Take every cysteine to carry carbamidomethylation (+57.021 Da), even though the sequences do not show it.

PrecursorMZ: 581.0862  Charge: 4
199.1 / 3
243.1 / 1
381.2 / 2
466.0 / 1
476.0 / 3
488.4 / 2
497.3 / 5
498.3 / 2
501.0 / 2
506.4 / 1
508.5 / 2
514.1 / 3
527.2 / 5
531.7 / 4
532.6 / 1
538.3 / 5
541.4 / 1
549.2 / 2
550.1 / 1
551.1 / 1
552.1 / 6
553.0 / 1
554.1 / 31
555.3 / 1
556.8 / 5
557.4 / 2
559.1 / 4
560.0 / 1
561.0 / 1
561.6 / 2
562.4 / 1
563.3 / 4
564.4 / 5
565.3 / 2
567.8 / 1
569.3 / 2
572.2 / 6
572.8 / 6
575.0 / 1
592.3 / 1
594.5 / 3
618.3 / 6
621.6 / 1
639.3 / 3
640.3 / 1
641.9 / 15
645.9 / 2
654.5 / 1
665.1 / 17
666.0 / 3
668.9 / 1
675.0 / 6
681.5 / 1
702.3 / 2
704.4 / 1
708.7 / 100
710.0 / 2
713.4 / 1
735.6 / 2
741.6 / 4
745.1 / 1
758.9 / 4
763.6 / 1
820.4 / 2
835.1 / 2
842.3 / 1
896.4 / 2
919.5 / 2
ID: VVTVAALGTN[Deamidated]ISIHKDEIGKVR 0.30
Neutral mass: 2320.316 Da
Annotated peaks: b2 (199.1), b12++ (564.4), y20+++ (708.7)

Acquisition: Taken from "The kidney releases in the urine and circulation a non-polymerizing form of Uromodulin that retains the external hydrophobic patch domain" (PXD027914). The sample was sourced from Homo sapiens. Sample conditions: method: Orbitrap Fusion Lumos, trypsin digest, CID. Peptides were produced with trypsin as the protease. The data were collected using CID fragmentation. Low-resolution MS/MS; allow 0.5 m/z on fragment masses.